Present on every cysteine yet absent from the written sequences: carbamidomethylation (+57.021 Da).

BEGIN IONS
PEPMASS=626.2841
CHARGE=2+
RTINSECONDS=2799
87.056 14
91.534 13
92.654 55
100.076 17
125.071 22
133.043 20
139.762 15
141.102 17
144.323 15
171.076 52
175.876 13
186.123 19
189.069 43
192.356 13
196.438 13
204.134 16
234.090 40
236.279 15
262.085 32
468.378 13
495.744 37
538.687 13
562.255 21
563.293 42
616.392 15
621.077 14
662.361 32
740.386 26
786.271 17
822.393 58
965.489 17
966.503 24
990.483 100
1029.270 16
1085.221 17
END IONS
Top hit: CTPACVSFGPR - 90%
Theoretical neutral mass: 1250.5536 Da | Explained intensity: 40% | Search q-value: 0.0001 | Taxon: Sparus aurata | Neutral mass: 1250.554 Da | Stretches of unproven order: C1-T2, P3-A4, S7-R11
Annotation: 563.293 y5, 662.361 y6, 822.393 y7, 990.483 y9, 495.744 y9++, 262.085 b2, 133.043 a1, 234.090 a2

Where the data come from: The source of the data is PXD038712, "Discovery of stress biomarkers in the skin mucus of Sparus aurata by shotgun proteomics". The biological material was derived from Sparus aurata. Sample conditions: material: skin mucus; treatment: hypoxia. Proteins were cut into peptides with trypsin. Mass spectrometer used: Q Exactive.